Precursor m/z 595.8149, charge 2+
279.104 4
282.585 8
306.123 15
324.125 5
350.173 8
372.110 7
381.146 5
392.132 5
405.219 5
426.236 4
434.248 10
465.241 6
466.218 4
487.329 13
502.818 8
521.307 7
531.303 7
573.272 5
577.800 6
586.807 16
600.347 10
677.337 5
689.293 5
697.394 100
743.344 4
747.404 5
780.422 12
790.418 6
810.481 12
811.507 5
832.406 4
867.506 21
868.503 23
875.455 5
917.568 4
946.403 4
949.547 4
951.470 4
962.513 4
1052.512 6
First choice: EGHGLPTNLPR, probability 99%
Mods: none
Theoretical neutral mass: 1189.6204 Da
Share of listed intensity explained: 61%
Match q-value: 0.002
Protein's organism: Mus musculus
Termini: one end was not made by the enzyme
Annotated peaks: 306.123 = b3-H2O, 324.125 = b3, 381.146 = b4, 405.219 = internal HGLP, 426.236 = internal LPTN, 434.248 = y8^2, 531.303 = y10^2, 573.272 = b6-H2O, 586.807 = parent-H2O^2, 600.347 = y5, 697.394 = y6, 810.481 = y7, 867.506 = y8, 868.503 = y8 isotope

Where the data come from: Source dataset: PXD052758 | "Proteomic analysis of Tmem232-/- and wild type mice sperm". The specimen is from Mus musculus. Sample conditions: material: sperm from caudal epididymis; time: 8 weeks old; multiplexed genotypes: Tmem232 knockout and wild type. Proteolytic enzyme: trypsin. Mass spectrometer: timsTOF Pro. These are deconvoluted peaks, so an ion of higher charge, the precursor included, can appear at its 1+ m/z.